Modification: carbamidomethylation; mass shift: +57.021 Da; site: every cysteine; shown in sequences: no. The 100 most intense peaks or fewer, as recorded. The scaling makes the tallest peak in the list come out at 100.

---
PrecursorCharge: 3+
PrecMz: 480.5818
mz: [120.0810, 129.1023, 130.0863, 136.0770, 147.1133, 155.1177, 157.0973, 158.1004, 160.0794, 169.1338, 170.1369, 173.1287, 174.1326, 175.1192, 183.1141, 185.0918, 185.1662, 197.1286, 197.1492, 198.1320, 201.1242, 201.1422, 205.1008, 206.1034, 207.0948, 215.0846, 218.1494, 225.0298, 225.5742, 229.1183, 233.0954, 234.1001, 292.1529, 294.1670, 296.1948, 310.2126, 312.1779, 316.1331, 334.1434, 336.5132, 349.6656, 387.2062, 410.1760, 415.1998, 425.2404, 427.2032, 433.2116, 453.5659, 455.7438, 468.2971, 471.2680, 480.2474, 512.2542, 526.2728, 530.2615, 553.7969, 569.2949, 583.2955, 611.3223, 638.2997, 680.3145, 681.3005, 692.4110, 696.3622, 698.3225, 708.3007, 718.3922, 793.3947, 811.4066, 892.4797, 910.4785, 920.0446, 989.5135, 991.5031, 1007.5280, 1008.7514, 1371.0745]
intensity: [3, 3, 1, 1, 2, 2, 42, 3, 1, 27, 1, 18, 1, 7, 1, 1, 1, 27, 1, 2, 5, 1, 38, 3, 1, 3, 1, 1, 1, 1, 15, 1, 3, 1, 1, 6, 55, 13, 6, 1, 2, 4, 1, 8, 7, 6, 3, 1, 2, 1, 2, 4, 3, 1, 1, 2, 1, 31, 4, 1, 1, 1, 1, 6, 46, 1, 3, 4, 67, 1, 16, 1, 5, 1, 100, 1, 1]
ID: TMTVPVIDGVDHR
Est. probability: 99%
Mods: none
Monoisotopic mass: 1438.7238 Da
Error: -0.2 ppm
Matched intensity: 93%
Backbone bonds with an ion: 11 of 12
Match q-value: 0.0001
Organism: Trichoplusia ni
Measured neutral mass: 1438.724 Da
Stretches of unproven order: T1-M2
Marked peaks: int. GV-CO 129.10, int. GV 157.10, int. GV+i 158.10, int. VP-CO 169.13, int. VP-CO+i 170.14, int. TV-CO 173.13, int. TV-CO+i 174.13, y1 175.12, int. TV-H2O 183.11, int. VP 197.13, int. VP+i 198.13, int. TV 201.12, a2 205.10, a2+i 206.10, b2-H2O 215.08, int. ID 229.12, b2 233.10, b2+i 234.10, y5²⁺ 292.15, y2-H2O 294.17, int. VPV 296.19, int. PVI 310.21, y2 312.18, b3-H2O 316.13, b3 334.14, y6²⁺ 349.67, y3-NH3 410.18, b4-H2O 415.20, int. PVID 425.24, y3 427.20, b4 433.21, y8²⁺ 455.74, b5-H2O 512.25, y4 526.27, b5 530.26, y10²⁺ 553.80, y5 583.30, b6-H2O 611.32, y6-H2O 680.31, y6-NH3 681.30, y6 698.32, y7-H2O 793.39, y7 811.41, y8 910.48, y9-H2O 989.51, y9 1007.53

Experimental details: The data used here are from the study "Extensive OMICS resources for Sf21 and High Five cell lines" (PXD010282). Species in the dataset: Spodoptera frugiperda and Trichoplusia ni. Conditions of this sample: strain: High Five; material: cells; extract: tryptic peptides, high pH reversed-phase prefractionated; method: MaxQuant Andromeda peak list, HCD FTMS. Digestion was done with trypsin. Charge deconvolution was applied to those fragments whose charge was readable.